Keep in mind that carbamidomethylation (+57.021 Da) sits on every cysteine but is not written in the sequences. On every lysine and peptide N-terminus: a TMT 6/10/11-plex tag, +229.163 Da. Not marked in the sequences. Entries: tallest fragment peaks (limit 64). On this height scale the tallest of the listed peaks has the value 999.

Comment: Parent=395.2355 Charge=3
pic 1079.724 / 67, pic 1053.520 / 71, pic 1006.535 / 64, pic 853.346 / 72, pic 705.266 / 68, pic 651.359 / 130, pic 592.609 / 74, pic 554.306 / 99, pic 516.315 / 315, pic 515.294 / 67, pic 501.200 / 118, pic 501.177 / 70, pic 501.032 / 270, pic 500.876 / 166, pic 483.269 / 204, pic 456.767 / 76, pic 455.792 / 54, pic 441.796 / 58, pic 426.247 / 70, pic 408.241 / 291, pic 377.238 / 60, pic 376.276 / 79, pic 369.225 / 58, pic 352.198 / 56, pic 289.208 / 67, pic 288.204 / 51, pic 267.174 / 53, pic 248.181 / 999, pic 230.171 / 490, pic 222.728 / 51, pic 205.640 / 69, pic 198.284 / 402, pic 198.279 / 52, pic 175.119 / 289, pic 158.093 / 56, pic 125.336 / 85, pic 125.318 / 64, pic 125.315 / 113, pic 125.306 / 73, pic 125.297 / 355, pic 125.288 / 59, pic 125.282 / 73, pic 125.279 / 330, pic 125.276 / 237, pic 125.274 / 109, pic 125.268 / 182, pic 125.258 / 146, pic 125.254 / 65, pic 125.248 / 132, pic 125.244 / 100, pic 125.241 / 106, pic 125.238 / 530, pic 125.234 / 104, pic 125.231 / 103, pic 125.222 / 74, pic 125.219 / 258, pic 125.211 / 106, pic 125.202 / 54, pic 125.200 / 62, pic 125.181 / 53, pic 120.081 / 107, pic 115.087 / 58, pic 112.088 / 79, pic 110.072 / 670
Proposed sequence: FRPAGGPPR (prob. 0.99)
Modified residues: only the fixed ones
Calculated monoisotopic mass: 1182.6825 Da
Precursor error: +1.9 ppm
Matched intensity: 25%
Backbone bonds with an ion: 8 of 8
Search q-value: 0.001
From protein: 40S ribosomal protein S26 (rps26, A0A8C5F4T6)
Species: Gadus morhua
Order not fixed by the main ion series: none
Fragment matches: 112.09 = imm(R-NH3), 120.08 = imm(F), 158.09 = y1-NH3, 175.12 = y1, 230.17 = cleaved tag, 267.17 = b2^2, 352.20 = y3-NH3, 369.23 = y3, 377.24 = b1, 408.24 = b6^2, 426.25 = y4, 456.77 = b7^2, 483.27 = y5, 516.32 = b2-NH3, 554.31 = y6, 651.36 = y7

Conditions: The sample was obtained from Gadus morhua. Juvenile male Atlantic cod were injected with the Ppar agonists WY-14,643 or GW501516 at low and high dose, or with solvent control. Liver proteomics with TMT 10-plex labelling was used to study effects on lipid metabolism. Recorded for this sample: material: liver. Peptides were produced with trypsin as the protease. Fragmentation: HCD; instrument: Q Exactive.